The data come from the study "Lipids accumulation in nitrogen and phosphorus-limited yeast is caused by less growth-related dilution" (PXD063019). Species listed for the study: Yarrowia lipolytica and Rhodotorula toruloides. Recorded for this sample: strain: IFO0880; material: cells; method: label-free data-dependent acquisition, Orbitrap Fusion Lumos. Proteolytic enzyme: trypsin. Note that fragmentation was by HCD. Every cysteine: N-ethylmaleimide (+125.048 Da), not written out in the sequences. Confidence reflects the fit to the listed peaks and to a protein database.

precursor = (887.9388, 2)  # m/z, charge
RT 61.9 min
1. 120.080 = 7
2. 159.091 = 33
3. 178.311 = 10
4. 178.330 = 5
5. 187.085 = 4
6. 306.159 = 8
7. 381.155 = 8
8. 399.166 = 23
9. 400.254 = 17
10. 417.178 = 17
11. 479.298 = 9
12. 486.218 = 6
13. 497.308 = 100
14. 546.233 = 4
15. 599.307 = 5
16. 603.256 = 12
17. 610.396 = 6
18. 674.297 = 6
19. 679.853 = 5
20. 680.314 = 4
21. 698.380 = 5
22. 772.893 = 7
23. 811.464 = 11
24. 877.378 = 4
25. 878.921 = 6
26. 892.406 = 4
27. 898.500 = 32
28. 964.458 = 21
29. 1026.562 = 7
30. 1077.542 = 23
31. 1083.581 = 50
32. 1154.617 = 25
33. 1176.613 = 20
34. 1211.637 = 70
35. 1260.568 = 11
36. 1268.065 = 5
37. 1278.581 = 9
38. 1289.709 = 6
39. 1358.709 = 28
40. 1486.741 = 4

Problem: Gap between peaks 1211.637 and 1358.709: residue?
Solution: The observed gap, 147.072, agrees with the residue mass of phenylalanine (F), 147.068.

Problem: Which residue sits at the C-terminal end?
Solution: Lysine, i.e. K.

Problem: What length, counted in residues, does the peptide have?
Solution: 17 residues.

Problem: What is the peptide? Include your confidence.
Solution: ETWFGAGQSSNLPPGVK, almost certain

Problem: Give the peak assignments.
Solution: y5 at 497.31 | y13 at 1211.64 | y11 at 1083.58 | imm W at 159.09 | y9 at 898.50 | y14 at 1358.71 | y12 at 1154.62 | b3-H2O at 399.17 | y4 at 400.25 | b3 at 417.18 | b5-H2O at 603.26 | b12-H2O at 1260.57 | y8 at 811.46 | b12 at 1278.58 | y15²⁺ at 772.89 | y10 at 1026.56 | imm F at 120.08 | y6 at 610.40 | prec-H2O²⁺ at 878.92 | b6-H2O at 674.30 | y14²⁺ at 679.85 | b4-H2O at 546.23 | b8 at 877.38